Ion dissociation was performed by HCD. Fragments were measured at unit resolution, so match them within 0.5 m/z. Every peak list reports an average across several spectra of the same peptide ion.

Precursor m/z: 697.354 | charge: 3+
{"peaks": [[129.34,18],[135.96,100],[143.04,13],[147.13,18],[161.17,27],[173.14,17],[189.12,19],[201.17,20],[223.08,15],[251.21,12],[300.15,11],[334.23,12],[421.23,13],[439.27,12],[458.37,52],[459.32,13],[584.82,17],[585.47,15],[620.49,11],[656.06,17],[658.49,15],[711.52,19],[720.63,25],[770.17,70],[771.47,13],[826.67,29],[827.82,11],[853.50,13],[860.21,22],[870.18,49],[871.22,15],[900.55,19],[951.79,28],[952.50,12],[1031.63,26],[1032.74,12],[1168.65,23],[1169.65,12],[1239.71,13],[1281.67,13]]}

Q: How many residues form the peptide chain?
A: Residues: 19.

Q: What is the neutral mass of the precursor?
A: 2089.040 Da, the result of (m/z minus 1.00728) times 3.

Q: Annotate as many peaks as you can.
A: 147.13 [y1 +K] | 458.37 [y4 +PTI] | 658.49 [y6 +AE] | 771.47 [y7 +L] | 900.55 [y8 +E] | 1031.63 [y9 +M] | 1168.65 [y10 +H] | 584.82 [y10²⁺] | 1239.71 [y11 +A] | 620.49 [y11²⁺] | 656.06 [y12²⁺ +A] | 720.63 [y13²⁺ +E] | 770.17 [y14²⁺ +V] | 826.67 [y15²⁺ +I] | 870.18 [y16²⁺ +S] | 951.79 [y17²⁺ +Y] | 189.12 [b2 +TS] | 439.27 [b4 +YS] | 711.52 [y13-H2O²⁺] | 334.23 [b3-H2O] | 421.23 [b4-H2O] | 161.17 [a2] | 135.96 [imm Y] | 459.32 [y4 isotope] | 1032.74 [y9 isotope] | 1169.65 [y10 isotope]

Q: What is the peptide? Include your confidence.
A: TSYSIVEAAHMELAEPTIK
How sure: high, 99%

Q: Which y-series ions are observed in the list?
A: y1, y4, y6, y7, y8, y9, y10, y11, y12, y13, y14, y15, y16 and y17.

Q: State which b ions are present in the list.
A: b2 and b4.

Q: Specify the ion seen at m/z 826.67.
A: The peak at m/z 826.67 comes from y15²⁺, that is, the last 15 residues (IVEAAHMELAEPTIK), charge 2+.